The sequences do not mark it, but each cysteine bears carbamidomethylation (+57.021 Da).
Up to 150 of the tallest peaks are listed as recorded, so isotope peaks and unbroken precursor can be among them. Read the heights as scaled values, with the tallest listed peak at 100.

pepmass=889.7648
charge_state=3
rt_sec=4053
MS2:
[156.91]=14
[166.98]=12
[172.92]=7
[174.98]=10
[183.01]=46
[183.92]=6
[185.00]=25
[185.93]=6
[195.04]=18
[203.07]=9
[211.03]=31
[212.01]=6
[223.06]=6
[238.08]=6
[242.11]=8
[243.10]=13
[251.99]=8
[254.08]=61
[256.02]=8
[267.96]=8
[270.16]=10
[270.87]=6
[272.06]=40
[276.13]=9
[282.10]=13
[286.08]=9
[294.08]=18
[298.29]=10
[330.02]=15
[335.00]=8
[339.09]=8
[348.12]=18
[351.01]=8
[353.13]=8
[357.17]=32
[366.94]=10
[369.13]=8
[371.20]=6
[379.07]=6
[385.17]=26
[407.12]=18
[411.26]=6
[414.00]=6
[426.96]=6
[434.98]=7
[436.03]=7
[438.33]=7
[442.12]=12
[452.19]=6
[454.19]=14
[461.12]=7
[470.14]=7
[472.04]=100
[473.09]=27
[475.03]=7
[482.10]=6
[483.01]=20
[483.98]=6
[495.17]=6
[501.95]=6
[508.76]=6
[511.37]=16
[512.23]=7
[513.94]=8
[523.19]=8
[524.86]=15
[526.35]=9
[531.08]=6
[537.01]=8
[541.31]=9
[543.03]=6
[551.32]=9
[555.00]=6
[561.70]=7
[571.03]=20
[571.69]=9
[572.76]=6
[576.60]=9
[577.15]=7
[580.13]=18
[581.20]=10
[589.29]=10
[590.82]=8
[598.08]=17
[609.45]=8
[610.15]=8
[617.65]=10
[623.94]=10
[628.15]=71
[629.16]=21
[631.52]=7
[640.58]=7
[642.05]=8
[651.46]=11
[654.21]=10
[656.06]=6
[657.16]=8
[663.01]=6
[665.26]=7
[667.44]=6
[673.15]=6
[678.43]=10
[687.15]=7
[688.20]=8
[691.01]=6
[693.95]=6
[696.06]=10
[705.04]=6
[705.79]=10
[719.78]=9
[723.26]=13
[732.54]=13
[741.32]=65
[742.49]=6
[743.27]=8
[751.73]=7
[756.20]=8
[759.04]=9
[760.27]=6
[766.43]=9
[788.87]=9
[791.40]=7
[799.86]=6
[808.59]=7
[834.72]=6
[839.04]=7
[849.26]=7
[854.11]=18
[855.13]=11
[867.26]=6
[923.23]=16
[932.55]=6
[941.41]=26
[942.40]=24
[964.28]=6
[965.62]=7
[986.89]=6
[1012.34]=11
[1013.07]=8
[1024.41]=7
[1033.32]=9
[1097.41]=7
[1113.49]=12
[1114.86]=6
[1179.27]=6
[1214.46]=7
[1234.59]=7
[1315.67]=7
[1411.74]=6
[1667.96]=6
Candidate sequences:
  SSPLPSYYSPATTTTTASLIGVHGSGD (prob. 0.99)
Formula: C116H179N29O43; Theoretical neutral mass: 2666.2712 Da; Share of listed intensity explained: 34%; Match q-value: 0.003; Measured neutral mass: 2666.273 Da; Cleavage: one end was not made by the enzyme; Order not fixed by the main ion series: S6-T13, S18-L19, G24-D27
Explained peaks: y4 (335.00) | y5 (472.04) | y6 (571.03) | y6 2+ (286.08) | y7 (628.15) | y8 (741.32) | y10 (941.41) | y11 (1012.34) | y12 (1113.49) | y13 (1214.46) | y14 (1315.67) | b2 (174.98) | b3 (272.06) | b4 (385.17) | b5 (482.10) | y7-H2O (610.15) | y8-H2O (723.26) | b2-H2O (156.91) | b3-H2O (254.08) | a4 (357.17) | a5 (454.19) | y5 iso1 (473.09) | y7 iso1 (629.16) | y8 iso1 (742.49)

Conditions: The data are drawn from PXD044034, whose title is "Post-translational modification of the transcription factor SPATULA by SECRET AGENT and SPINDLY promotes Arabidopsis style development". In terms of species, the sample is from Arabidopsis thaliana. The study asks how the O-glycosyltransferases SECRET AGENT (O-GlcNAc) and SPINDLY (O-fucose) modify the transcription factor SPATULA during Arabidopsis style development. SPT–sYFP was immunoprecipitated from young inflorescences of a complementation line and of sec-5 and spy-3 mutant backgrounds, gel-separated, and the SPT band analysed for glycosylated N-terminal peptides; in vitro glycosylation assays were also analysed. Sample details: material: inflorescence. Proteolysis was carried out with trypsin. The measurements used Orbitrap Fusion as the mass spectrometer and HCD for fragmentation. Fragments were measured at unit resolution, so match them within 0.5 m/z.